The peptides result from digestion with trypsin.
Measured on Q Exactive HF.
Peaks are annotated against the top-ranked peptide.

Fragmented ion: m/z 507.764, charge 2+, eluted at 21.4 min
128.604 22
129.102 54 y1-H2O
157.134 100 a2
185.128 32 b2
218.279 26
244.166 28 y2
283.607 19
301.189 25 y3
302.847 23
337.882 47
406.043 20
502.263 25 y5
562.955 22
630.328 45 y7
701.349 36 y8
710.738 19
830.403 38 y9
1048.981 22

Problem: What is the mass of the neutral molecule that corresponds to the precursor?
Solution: 1013.513 Da. Working: subtract the proton mass 1.00728 from the m/z, then multiply by 2.

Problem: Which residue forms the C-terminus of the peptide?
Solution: Residue: lysine (K).

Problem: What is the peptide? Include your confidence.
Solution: AIEAGASNGPK - very high